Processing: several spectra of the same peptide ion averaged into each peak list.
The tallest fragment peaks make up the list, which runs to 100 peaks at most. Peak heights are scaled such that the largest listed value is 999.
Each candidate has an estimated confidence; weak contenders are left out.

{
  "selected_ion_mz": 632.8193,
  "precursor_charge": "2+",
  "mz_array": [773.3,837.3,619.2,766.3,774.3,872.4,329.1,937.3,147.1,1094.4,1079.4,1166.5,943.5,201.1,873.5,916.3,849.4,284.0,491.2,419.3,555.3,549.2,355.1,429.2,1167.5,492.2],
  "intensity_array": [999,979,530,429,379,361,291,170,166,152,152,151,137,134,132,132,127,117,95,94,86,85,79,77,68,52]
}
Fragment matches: 837.3 y8 | 619.2 y6 | 766.3 y7 | 329.1 b4 | 1094.4 y11 | 419.3 y8++ | 429.2 y4-H2O
Sequences that fit:
- GLSAVAM(ox)ATSGQR: fairly high
PTMs: oxidation on M7
Chemical formula: C50H89N17O19S
Share of listed intensity explained: 41%
Backbone bonds with an ion: 5 of 12
Residues whose order the peaks leave open: G1-L2, S3-A4, A8-R13

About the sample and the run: Taxon: Zea mays. Ions fragmented via HCD. Fragment tolerance: 0.5 m/z.